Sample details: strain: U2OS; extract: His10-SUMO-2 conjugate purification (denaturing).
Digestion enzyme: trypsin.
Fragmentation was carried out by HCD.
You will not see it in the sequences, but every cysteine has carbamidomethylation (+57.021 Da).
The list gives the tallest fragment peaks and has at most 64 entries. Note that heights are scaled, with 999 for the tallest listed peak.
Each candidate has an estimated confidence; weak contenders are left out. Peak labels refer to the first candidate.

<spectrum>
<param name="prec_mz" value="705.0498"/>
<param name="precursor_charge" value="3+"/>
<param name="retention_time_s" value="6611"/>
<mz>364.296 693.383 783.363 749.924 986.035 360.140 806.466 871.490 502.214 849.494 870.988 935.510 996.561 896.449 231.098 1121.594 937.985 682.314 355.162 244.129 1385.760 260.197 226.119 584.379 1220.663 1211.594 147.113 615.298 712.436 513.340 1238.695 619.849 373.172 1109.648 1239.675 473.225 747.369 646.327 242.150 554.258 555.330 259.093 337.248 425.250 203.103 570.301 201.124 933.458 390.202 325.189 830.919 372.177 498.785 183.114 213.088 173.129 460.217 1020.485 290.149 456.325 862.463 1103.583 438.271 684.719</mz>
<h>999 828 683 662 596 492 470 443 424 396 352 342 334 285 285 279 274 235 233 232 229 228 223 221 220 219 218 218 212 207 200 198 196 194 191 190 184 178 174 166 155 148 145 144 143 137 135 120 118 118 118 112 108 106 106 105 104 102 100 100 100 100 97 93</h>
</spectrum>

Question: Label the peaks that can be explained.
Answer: y1 147.113, y2 260.197, y5 513.340, y6 584.379, y7 712.436, y8 849.494, y8²⁺ 425.250, y9 996.561, y9²⁺ 498.785, y10 1109.648, y10²⁺ 555.330, y11 1238.695, y11²⁺ 619.849, y12 1385.760, y12²⁺ 693.383, y13²⁺ 749.924, y14²⁺ 806.466, y15²⁺ 870.988, y16²⁺ 935.510, y17²⁺ 986.035, b2 244.129, b3 373.172, b4 502.214, b5 615.298, b2-H2O 226.119, b3-H2O 355.162, int(TE-CO) 203.103, int(TE-H2O) 213.088, int(TE) 231.098, int(EE) 259.093, int(AGPV) 325.189, int(TEE) 360.140, int(EEL) 372.177, int(LFE) 390.202, int(TEEL) 473.225, y15²⁺+i 871.490

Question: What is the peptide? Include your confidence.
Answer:
1. [Carbamyl]-VTEELLFELFHQAGPVIK (prob. 0.99)

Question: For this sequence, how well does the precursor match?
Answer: +1.0 ppm, based on a calculated m/z of 705.0491.

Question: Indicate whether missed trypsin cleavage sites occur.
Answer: Zero missed sites.

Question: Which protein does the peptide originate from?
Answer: RNA-binding protein 7 (RBM7, Q9Y580), residues 21 to 38.